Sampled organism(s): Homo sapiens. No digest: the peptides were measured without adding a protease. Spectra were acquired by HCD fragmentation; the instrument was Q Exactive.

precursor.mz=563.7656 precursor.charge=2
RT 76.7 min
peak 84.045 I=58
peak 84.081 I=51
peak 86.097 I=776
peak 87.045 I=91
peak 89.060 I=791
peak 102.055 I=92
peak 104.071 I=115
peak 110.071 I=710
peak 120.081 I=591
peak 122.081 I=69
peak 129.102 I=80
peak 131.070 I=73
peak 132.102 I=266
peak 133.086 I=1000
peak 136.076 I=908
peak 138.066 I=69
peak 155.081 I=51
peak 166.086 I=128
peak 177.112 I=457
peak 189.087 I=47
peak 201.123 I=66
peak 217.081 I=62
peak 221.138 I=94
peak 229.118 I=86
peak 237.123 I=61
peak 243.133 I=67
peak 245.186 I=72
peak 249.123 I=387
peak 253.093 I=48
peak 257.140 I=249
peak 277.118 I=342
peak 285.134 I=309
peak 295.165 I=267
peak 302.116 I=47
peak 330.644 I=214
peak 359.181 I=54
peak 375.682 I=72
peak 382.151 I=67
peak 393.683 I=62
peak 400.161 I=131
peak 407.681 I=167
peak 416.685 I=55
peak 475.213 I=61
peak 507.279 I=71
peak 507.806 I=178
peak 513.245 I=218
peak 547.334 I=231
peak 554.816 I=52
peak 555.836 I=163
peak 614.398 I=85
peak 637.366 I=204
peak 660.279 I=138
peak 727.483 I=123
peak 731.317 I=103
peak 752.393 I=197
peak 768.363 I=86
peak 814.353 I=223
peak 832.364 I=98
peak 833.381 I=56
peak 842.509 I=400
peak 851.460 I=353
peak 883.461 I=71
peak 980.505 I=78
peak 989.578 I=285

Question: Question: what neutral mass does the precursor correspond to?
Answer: It comes to 1125.517 Da, via (m/z − 1.00728) × 2.

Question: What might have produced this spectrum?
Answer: HDFIM[Oxidation]ATYL
Probability correct: 0.99

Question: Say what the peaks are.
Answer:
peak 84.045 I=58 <?>
peak 84.081 I=51 <?>
peak 86.097 I=776 <immonium L/I>
peak 87.045 I=91 <?>
peak 89.060 I=791 <?>
peak 102.055 I=92 <?>
peak 104.071 I=115 <?>
peak 110.071 I=710 <immonium H>
peak 120.081 I=591 <immonium F>
peak 122.081 I=69 <?>
peak 129.102 I=80 <?>
peak 131.070 I=73 <?>
peak 132.102 I=266 <y1>
peak 133.086 I=1000 <?>
peak 136.076 I=908 <immonium Y>
peak 138.066 I=69 <?>
peak 155.081 I=51 <?>
peak 166.086 I=128 <?>
peak 177.112 I=457 <?>
peak 189.087 I=47 <?>
peak 201.123 I=66 <?>
peak 217.081 I=62 <?>
peak 221.138 I=94 <?>
peak 229.118 I=86 <?>
peak 237.123 I=61 <?>
peak 243.133 I=67 <?>
peak 245.186 I=72 <?>
peak 249.123 I=387 <?>
peak 253.093 I=48 <b2>
peak 257.140 I=249 <?>
peak 277.118 I=342 <?>
peak 285.134 I=309 <?>
peak 295.165 I=267 <y2>
peak 302.116 I=47 <?>
peak 330.644 I=214 <b5²⁺>
peak 359.181 I=54 <?>
peak 375.682 I=72 <?>
peak 382.151 I=67 <b3-H2O>
peak 393.683 I=62 <?>
peak 400.161 I=131 <b3>
peak 407.681 I=167 <b7-H2O²⁺>
peak 416.685 I=55 <b7²⁺>
peak 475.213 I=61 <?>
peak 507.279 I=71 <?>
peak 507.806 I=178 <?>
peak 513.245 I=218 <b4>
peak 547.334 I=231 <?>
peak 554.816 I=52 <?>
peak 555.836 I=163 <?>
peak 614.398 I=85 <?>
peak 637.366 I=204 <?>
peak 660.279 I=138 <b5>
peak 727.483 I=123 <?>
peak 731.317 I=103 <b6>
peak 752.393 I=197 <?>
peak 768.363 I=86 <b7-CH4SO>
peak 814.353 I=223 <b7-H2O>
peak 832.364 I=98 <b7>
peak 833.381 I=56 <?>
peak 842.509 I=400 <?>
peak 851.460 I=353 <?>
peak 883.461 I=71 <?>
peak 980.505 I=78 <?>
peak 989.578 I=285 <?>
Looks chimeric with: HFDIVIRNL, charge 2, m/z 563.82; its peaks: b2 285.134, y5 614.398, y6 727.483, y7 842.509, y8 989.578